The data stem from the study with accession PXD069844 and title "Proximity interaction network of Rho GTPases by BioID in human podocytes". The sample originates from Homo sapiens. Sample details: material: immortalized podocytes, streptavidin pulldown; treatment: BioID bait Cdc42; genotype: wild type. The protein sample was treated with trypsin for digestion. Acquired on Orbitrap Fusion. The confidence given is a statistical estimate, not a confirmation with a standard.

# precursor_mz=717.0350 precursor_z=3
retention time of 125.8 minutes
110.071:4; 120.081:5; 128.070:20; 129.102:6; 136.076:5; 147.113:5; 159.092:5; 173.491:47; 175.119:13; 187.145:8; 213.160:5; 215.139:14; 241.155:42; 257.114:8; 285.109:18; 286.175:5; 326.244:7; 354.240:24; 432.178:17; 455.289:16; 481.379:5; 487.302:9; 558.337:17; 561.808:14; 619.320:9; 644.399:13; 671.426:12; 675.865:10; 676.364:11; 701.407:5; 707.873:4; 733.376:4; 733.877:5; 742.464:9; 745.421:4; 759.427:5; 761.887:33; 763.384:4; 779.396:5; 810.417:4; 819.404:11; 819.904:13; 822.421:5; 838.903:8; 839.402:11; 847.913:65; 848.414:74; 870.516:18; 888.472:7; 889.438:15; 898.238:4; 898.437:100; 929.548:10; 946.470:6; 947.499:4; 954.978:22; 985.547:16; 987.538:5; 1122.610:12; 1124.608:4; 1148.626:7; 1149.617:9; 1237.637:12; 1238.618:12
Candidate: [Formyl]-IVITGDGDIDHDQALAQAIR
Probability correct: 85%
Other possibilities: something else 15%
Chemical formula: C91H149N27O33
Monoisotopic mass: 2148.0811 Da
Precursor error: +1.0 ppm
Intensity explained: 72%
Source protein: Band 4.1-like protein 2 (EPB41L2, O43491)
Matched peaks: 175.119 [y1], 487.302 [y4], 558.337 [y5], 671.426 [y6], 742.464 [y7], 870.516 [y8], 985.547 [y9], 1122.610 [y10], 561.808 [y10(2+)], 1237.637 [y11], 619.320 [y11(2+)], 675.865 [y12(2+)], 733.376 [y13(2+)], 761.887 [y14(2+)], 819.404 [y15(2+)], 847.913 [y16(2+)], 898.437 [y17(2+)], 954.978 [y18(2+)], 241.155 [b2], 354.240 [b3], 455.289 [b4], 838.903 [y16-H2O(2+)], 839.402 [y16-NH3(2+)], 889.438 [y17-H2O(2+)], 946.470 [y18-NH3(2+)], 213.160 [a2], 326.244 [a3], 187.145 [int(IT-CO)], 215.139 [int(IT)], 110.071 [Imm-H], 676.364 [y12(2+) M+1], 733.877 [y13(2+) M+1], 819.904 [y15(2+) M+1], 848.414 [y16(2+) M+1]